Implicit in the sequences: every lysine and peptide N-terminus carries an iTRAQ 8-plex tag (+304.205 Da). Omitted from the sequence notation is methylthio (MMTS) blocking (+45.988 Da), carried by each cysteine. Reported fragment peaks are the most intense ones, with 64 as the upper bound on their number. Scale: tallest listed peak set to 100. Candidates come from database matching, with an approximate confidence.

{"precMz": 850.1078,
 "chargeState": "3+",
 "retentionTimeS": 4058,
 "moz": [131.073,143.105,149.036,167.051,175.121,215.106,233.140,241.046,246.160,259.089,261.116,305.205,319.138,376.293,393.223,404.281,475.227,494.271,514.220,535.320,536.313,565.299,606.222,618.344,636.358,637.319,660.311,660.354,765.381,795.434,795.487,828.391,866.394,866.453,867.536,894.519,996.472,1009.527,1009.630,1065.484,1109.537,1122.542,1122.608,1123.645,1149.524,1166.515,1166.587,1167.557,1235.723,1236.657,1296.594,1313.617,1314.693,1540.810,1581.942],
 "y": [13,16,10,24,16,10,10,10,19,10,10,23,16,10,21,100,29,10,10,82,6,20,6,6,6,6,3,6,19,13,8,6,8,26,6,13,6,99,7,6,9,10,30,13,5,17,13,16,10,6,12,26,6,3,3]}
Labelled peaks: {"b1": 404.281, "b6": 1009.527, "b2": 535.320, "b7": 1122.608, "y8": 866.453, "y12": 1313.617, "y3": 393.223, "y5": 565.299, "y2": 246.160, "y7": 765.381, "y1": 175.121, "int(FGN)": 319.138, "b4": 795.434, "b5": 894.519, "y12-NH3": 1296.594, "a1": 376.293, "y4": 494.271, "b8": 1235.723, "y10": 1109.537, "y6-H2O": 618.344, "y6": 636.358, "y11-NH3": 1149.524}
Call: VMPYVDILFGNETEAATFAR
Posterior probability: 99%
PTMs: only the fixed ones
Molecular formula: C109[13C]7H178N27[15N]O34S
Precursor mass error: +1.2 ppm
Cleavages seen: 16 of 19
Stretches of unproven order: P3-Y4, F9-G10, N11-E12

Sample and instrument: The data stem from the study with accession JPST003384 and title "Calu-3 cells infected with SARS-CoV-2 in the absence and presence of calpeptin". Sample species: Homo sapiens. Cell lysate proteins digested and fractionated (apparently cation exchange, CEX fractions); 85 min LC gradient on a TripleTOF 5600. Experimental condition: strain: Calu-3; material: cells. For digestion, trypsin was used. The instrument in this experiment was TripleTOF 5600.